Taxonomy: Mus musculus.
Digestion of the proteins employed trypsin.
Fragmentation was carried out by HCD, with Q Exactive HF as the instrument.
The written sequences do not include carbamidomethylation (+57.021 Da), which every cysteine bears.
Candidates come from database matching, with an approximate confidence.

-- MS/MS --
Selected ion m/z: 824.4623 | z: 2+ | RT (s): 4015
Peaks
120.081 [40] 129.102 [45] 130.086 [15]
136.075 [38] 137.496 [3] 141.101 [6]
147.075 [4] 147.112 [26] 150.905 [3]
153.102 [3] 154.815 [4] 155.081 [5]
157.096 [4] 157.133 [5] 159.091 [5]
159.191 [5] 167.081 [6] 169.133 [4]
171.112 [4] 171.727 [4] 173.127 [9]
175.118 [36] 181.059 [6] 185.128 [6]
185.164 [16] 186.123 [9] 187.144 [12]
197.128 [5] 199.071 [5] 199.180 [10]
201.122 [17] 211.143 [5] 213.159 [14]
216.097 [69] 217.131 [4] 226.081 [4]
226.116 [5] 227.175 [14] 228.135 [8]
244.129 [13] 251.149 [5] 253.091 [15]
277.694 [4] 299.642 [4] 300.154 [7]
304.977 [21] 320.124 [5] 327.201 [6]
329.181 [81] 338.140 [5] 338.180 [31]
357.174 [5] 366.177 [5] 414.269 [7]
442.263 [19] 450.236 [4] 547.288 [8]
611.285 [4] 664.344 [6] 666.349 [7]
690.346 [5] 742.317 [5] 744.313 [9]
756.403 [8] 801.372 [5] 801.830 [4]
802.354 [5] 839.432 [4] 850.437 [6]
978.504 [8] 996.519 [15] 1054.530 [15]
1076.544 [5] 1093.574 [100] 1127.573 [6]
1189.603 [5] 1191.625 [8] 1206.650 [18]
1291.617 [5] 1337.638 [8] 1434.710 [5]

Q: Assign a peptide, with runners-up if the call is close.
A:
1) SQLILPPPIHVDYR [0.99]

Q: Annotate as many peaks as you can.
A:
y1: 175.118
y2: 338.180
y7^2+: 450.236
y8: 996.519
y9: 1093.574
y9^2+: 547.288
y10: 1206.650
b2: 216.097
b3: 329.181
b4: 442.263
y8-H2O: 978.504
y9-NH3: 1076.544
b2-NH3: 199.071
a4: 414.269
internal-LI-CO: 199.180
internal-LP: 211.143
internal-LI: 227.175
internal-IH: 251.149
Imm-Y: 136.075

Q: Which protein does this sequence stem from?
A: General transcription factor IIH subunit 3 (Gtf2h3, Q8VD76), residues 240 to 253.